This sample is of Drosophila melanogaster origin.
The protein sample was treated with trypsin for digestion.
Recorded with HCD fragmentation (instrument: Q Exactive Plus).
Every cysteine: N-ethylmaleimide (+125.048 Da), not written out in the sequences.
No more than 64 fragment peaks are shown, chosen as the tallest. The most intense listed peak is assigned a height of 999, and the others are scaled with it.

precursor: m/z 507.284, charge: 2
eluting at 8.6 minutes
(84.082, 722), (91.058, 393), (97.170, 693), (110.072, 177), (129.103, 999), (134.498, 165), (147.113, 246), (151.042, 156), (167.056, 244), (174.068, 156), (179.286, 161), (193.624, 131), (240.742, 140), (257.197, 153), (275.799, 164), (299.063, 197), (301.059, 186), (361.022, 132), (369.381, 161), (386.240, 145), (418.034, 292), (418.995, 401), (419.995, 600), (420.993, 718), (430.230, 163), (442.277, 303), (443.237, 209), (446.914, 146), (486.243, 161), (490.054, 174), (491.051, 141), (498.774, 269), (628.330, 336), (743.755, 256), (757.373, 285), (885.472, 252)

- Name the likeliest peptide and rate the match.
  KKEPTPGEK
Estimated confidence: 0.99
Next best: none close

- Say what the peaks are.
  147.113 y1, 430.230 y4, 628.330 y6, 757.373 y7, 885.472 y8, 443.237 y8(2+), 257.197 b2, 386.240 b3, 129.103 y1-H2O, 498.774 parent-NH3(2+), 84.082 immonium K-NH3

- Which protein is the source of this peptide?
  Zinc finger protein on ecdysone puffs (Pep, P41073), residues 189 to 197; it is shared, with other genes numbering 1.

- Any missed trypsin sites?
  2, C-terminal to K1 and K2.